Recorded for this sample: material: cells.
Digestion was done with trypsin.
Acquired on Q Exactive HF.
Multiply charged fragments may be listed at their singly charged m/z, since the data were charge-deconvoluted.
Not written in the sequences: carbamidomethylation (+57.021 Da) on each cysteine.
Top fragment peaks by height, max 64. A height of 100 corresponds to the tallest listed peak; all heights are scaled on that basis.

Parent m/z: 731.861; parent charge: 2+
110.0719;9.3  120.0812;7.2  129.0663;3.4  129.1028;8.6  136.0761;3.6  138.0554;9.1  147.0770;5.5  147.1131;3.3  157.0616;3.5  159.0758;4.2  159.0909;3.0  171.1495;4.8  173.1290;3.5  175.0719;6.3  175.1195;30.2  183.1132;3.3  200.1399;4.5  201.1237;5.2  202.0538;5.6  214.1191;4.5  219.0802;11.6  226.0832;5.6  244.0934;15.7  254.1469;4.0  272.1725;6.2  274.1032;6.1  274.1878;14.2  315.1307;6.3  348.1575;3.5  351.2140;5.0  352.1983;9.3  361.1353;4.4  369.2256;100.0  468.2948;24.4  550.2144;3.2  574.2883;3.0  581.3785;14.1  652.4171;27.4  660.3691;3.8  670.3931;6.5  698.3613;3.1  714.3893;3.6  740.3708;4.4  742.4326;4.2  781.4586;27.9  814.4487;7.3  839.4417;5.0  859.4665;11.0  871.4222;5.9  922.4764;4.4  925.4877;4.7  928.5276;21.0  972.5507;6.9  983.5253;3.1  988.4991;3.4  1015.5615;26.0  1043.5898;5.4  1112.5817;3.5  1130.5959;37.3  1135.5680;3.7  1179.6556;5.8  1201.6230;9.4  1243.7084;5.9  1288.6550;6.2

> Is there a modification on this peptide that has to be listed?
No, nothing to report.

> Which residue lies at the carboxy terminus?
R, arginine.

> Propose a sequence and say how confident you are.
SSSADSFEAIVPPR - 0.99

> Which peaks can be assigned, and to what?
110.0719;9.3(?)  120.0812;7.2(F immonium)  129.0663;3.4(?)  129.1028;8.6(?)  136.0761;3.6(?)  138.0554;9.1(?)  147.0770;5.5(a2)  147.1131;3.3(?)  157.0616;3.5(b2-18)  159.0758;4.2(SA internal)  159.0909;3.0(?)  171.1495;4.8(?)  173.1290;3.5(?)  175.0719;6.3(b2)  175.1195;30.2(y1)  183.1132;3.3(?)  200.1399;4.5(?)  201.1237;5.2(?)  202.0538;5.6(?)  214.1191;4.5(?)  219.0802;11.6(?)  226.0832;5.6(?)  244.0934;15.7(b3-18)  254.1469;4.0(?)  272.1725;6.2(y2)  274.1032;6.1(SAD internal)  274.1878;14.2(?)  315.1307;6.3(b4-18)  348.1575;3.5(FEA internal)  351.2140;5.0(y3-18)  352.1983;9.3(y3-17)  361.1353;4.4(SSAD internal)  369.2256;100.0(y3)  468.2948;24.4(y4)  550.2144;3.2(?)  574.2883;3.0(?)  581.3785;14.1(y5)  652.4171;27.4(y6)  660.3691;3.8(?)  670.3931;6.5(?)  698.3613;3.1(?)  714.3893;3.6(?)  740.3708;4.4(?)  742.4326;4.2(?)  781.4586;27.9(y7)  814.4487;7.3(?)  839.4417;5.0(?)  859.4665;11.0(?)  871.4222;5.9(?)  922.4764;4.4(?)  925.4877;4.7(?)  928.5276;21.0(y8)  972.5507;6.9(?)  983.5253;3.1(?)  988.4991;3.4(?)  1015.5615;26.0(y9)  1043.5898;5.4(?)  1112.5817;3.5(y10-18)  1130.5959;37.3(y10)  1135.5680;3.7(?)  1179.6556;5.8(?)  1201.6230;9.4(y11)  1243.7084;5.9(?)  1288.6550;6.2(y12)

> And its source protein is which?
Large ribosomal subunit assembly factor BipA (typA, A0ABY3Z130), residues 576 to 589.

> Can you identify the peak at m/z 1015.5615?
At m/z 1015.5615: y9, corresponding to the last 9 residues (SFEAIVPPR), charge 1+.

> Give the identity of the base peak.
Identity of m/z 369.2256: y3 - the last 3 residues (PPR), charge 1+.

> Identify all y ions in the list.
y1, y2, y3, y4, y5, y6, y7, y8, y9, y10, y11 and y12.